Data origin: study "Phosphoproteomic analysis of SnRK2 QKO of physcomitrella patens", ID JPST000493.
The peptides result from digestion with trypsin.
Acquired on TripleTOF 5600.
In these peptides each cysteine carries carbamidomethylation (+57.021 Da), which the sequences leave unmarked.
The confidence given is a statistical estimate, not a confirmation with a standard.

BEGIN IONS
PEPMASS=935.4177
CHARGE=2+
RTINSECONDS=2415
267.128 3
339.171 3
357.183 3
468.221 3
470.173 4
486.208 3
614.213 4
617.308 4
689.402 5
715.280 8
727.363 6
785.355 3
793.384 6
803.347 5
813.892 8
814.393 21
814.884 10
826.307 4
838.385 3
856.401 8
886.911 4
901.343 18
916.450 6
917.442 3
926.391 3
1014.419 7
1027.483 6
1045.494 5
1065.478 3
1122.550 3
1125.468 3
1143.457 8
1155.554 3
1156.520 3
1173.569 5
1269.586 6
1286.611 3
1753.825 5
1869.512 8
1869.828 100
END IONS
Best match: ENLELQELGETGSS(ph)QR
Confidence in the match: 0.75
Close rivals: ENLELQELGETGS(ph)SQR, 0.15; ENLELQELGET(ph)GSSQR, 0.05
The site of the modification is ambiguous.
Peak identities for the first candidate:
339.171	b3-H2O
357.183	b3
470.173	y3
617.308	y6-H3PO4
715.280	y6
727.363	b6
826.307	y7-H2O
838.385	b7-H2O
856.401	b7
901.343	y8
916.450	y9-H3PO4
926.391	prec-H2O++
1014.419	y9
1045.494	y10-H3PO4
1125.468	y10-H2O
1143.457	y10
1155.554	b10
1173.569	y11-H3PO4
1286.611	y12-H3PO4
1869.828	prec